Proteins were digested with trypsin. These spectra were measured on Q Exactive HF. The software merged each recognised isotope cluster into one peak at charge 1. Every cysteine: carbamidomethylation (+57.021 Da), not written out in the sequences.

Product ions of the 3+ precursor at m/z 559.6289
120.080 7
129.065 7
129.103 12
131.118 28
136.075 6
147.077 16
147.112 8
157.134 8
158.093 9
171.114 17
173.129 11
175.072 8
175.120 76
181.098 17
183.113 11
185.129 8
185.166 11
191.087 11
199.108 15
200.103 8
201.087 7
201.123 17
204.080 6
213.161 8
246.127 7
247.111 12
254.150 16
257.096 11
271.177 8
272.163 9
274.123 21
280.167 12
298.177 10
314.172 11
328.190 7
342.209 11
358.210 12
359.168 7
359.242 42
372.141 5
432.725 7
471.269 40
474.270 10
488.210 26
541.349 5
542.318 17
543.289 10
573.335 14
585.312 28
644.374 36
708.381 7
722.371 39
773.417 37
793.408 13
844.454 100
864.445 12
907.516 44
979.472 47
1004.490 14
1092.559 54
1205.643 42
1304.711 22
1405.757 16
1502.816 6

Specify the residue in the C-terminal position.
R = arginine.

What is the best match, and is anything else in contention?
1. SSPTVILDAAHNPAGAR: very high, 99%

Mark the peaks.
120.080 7 unknown
129.065 7 unknown
129.103 12 unknown
131.118 28 unknown
136.075 6 unknown
147.077 16 a2
147.112 8 unknown
157.134 8 unknown
158.093 9 y1-17
171.114 17 unknown
173.129 11 unknown
175.072 8 b2
175.120 76 y1
181.098 17 unknown
183.113 11 unknown
185.129 8 unknown
185.166 11 unknown
191.087 11 unknown
199.108 15 unknown
200.103 8 int(AGA)
201.087 7 unknown
201.123 17 unknown
204.080 6 unknown
213.161 8 unknown
246.127 7 unknown
247.111 12 unknown
254.150 16 unknown
257.096 11 unknown
271.177 8 unknown
272.163 9 unknown
274.123 21 unknown
280.167 12 int(PTV-18)
298.177 10 int(PTV)
314.172 11 unknown
328.190 7 unknown
342.209 11 unknown
358.210 12 unknown
359.168 7 unknown
359.242 42 unknown
372.141 5 unknown
432.725 7 y9^2
471.269 40 y5
474.270 10 unknown
488.210 26 unknown
541.349 5 unknown
542.318 17 unknown
543.289 10 unknown
573.335 14 unknown
585.312 28 y6
644.374 36 unknown
708.381 7 unknown
722.371 39 y7
773.417 37 unknown
793.408 13 y8
844.454 100 unknown
864.445 12 y9
907.516 44 unknown
979.472 47 y10
1004.490 14 unknown
1092.559 54 unknown
1205.643 42 y12
1304.711 22 y13
1405.757 16 y14
1502.816 6 y15

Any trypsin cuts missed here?
Zero missed sites.

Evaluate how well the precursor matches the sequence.
Theory gives m/z 559.6287; the error is then +0.4 ppm.

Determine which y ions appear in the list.
y1, y5, y6, y7, y8, y9, y10, y12, y13, y14 and y15.